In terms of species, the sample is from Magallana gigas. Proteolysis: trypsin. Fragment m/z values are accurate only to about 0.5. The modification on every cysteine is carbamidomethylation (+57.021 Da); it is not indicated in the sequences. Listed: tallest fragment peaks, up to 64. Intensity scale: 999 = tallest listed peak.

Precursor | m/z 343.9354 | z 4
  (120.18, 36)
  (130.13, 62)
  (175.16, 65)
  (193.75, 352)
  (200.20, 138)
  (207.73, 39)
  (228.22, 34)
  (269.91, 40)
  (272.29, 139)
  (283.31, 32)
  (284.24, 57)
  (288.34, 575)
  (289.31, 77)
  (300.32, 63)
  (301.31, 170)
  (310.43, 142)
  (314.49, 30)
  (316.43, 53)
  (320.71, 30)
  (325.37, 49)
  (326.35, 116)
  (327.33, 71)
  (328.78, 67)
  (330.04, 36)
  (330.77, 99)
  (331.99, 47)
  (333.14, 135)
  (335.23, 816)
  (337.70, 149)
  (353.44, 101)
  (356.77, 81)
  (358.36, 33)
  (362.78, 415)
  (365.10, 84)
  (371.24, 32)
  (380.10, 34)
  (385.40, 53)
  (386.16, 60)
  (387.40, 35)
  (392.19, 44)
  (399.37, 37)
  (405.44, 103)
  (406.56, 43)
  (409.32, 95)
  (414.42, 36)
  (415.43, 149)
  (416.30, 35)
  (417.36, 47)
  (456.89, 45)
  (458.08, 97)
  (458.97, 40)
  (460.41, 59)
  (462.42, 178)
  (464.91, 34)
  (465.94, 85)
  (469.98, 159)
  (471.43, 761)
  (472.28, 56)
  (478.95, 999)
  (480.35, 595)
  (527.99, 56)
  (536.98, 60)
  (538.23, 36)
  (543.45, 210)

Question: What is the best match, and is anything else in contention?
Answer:
* KATLEHEFELR: 99%

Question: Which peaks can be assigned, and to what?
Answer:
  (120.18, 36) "Imm-F"
  (130.13, 62) "?"
  (175.16, 65) "y(1)"
  (193.75, 352) "?"
  (200.20, 138) "b(2)"
  (207.73, 39) "?"
  (228.22, 34) "?"
  (269.91, 40) "?"
  (272.29, 139) "b(5)^2+"
  (283.31, 32) "?"
  (284.24, 57) "?"
  (288.34, 575) "y(2)"
  (289.31, 77) "?"
  (300.32, 63) "?"
  (301.31, 170) "b(3)"
  (310.43, 142) "?"
  (314.49, 30) "?"
  (316.43, 53) "?"
  (320.71, 30) "?"
  (325.37, 49) "?"
  (326.35, 116) "?"
  (327.33, 71) "?"
  (328.78, 67) "?"
  (330.04, 36) "?"
  (330.77, 99) "?"
  (331.99, 47) "?"
  (333.14, 135) "?"
  (335.23, 816) "?"
  (337.70, 149) "?"
  (353.44, 101) "?"
  (356.77, 81) "?"
  (358.36, 33) "?"
  (362.78, 415) "b(9)^3+"
  (365.10, 84) "?"
  (371.24, 32) "?"
  (380.10, 34) "?"
  (385.40, 53) "?"
  (386.16, 60) "?"
  (387.40, 35) "?"
  (392.19, 44) "?"
  (399.37, 37) "?"
  (405.44, 103) "b(7)^2+"
  (406.56, 43) "?"
  (409.32, 95) "?"
  (414.42, 36) "b(4)"
  (415.43, 149) "?"
  (416.30, 35) "?"
  (417.36, 47) "y(3)"
  (456.89, 45) "?"
  (458.08, 97) "?"
  (458.97, 40) "?"
  (460.41, 59) "?"
  (462.42, 178) "?"
  (464.91, 34) "?"
  (465.94, 85) "?"
  (469.98, 159) "b(8)-H2O^2+"
  (471.43, 761) "?"
  (472.28, 56) "?"
  (478.95, 999) "b(8)^2+"
  (480.35, 595) "y(7)^2+"
  (527.99, 56) "?"
  (536.98, 60) "?"
  (538.23, 36) "?"
  (543.45, 210) "b(5) or b(9)^2+"

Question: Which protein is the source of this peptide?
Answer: AAA+ ATPase domain-containing protein (A0A8W8KGB7), residues 167 to 177; the same sequence is also encoded elsewhere (other genes: 2).

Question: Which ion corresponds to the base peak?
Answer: The m/z 478.95 peak is b(8)^2+, meaning the first 8 residues (KATLEHEF), charge 2+.

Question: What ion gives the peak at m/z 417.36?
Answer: The signal at m/z 417.36 corresponds to y(3), namely the last 3 residues (ELR), charge 1+.